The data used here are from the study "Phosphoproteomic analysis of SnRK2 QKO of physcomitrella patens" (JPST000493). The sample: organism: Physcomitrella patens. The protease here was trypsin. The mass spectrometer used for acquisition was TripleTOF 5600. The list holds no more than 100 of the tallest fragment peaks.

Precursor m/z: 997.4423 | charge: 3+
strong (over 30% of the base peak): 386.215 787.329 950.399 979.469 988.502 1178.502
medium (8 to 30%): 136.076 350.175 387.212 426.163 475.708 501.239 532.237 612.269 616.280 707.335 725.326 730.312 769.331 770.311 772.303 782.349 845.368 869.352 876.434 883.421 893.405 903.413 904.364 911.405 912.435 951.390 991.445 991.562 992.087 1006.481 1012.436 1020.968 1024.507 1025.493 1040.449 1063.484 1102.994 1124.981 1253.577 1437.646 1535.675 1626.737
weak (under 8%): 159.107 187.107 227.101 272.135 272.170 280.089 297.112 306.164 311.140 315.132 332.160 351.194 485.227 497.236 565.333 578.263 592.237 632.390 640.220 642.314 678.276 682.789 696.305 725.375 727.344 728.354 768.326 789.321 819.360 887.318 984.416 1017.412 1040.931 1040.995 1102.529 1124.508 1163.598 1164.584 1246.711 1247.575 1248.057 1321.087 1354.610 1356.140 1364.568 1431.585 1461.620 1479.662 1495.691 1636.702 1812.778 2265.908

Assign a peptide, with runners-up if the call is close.
1. SVYFDLGEIDNTTGNWDLYGNDDPNR: confident, 99%

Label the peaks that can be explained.
136.076: imm. Y
187.107: b2+
272.135: y2-NH3+
311.140: int YF
332.160: b3-H2O+
350.175: b3+
386.215: y3+
426.163: int YFD
475.708: y8++
497.236: b4+
501.239: y4+
532.237: y9++
578.263: int WDLY
612.269: b5+
616.280: y5+
682.789: y11++
707.335: b6-H2O+
730.312: y6+
768.326: y13++
769.331: y7-H2O+
770.311: y7-NH3+
787.329: y7+
883.421: a8+
893.405: b8-H2O+
911.405: b8+
950.399: y8+
991.445: precursor-H2O+++
1006.481: b9-H2O+
1024.507: b9+
1040.449: y18++
1063.484: y9+
1124.981: y20-NH3++
1178.502: y10+
1253.577: b11+
1321.087: y23++
1354.610: b12+
1364.568: y11+
1437.646: b13-H2O+
1461.620: y12-NH3+
1535.675: y13+
1626.737: b15+
1636.702: y14+
1812.778: b16+

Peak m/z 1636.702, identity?
mz=1636.702; ion=y14+; description=the last 14 residues (TGNWDLYGNDDPNR), charge 1+

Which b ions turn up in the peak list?
b2, b3, b4, b5, b8, b9, b11, b12, b15 and b16.

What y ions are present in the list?
y3, y4, y5, y6, y7, y8, y9, y10, y11, y13, y14, y18 and y23.

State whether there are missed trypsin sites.
No missed sites.